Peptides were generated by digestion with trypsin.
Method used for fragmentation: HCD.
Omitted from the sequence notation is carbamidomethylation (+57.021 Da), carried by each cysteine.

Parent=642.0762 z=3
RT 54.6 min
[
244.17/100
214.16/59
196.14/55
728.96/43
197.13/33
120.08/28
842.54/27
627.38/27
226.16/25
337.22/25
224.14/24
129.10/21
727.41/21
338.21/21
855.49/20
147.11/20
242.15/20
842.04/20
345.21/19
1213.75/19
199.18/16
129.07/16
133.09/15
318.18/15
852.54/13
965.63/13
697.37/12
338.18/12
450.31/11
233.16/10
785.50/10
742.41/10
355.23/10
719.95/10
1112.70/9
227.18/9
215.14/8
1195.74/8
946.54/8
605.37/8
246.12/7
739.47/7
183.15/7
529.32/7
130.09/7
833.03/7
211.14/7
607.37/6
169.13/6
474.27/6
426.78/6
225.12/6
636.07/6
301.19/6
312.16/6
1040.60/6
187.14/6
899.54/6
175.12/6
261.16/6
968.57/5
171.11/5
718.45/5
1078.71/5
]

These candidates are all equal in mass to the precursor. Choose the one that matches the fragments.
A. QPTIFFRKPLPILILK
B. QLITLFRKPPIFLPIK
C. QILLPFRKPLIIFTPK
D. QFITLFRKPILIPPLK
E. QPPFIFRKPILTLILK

Choice C, QILLPFRKPLIIFTPK.

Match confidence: very high, 99%
Interpreted peaks: 120.08 is F immonium, 129.10 is y1-18, 130.09 is y1-17, 147.11 is y1, 183.15 is internal LP-28, 199.18 is internal IL-28, 211.14 is internal LP, 214.16 is a2, 224.14 is b2-18, 225.12 is b2-17, 226.16 is y2-18, 227.18 is internal IL, 233.16 is internal IF-28, 242.15 is b2, 244.17 is y2, 261.16 is internal IF, 337.22 is b3-18, 338.21 is b3-17, 345.21 is y3, 355.23 is b3, 450.31 is b4-18, 474.27 is y4-18, 529.32 is internal PFRK, 605.37 is y5, 636.07 is precursor-18^3, 718.45 is y6, 719.95 is y12-18^2, 728.96 is y12^2, 739.47 is internal PFRKPL, 785.50 is y13^2, 833.03 is y14-18^2, 842.04 is y14^2, 842.54 is y14^2 isotope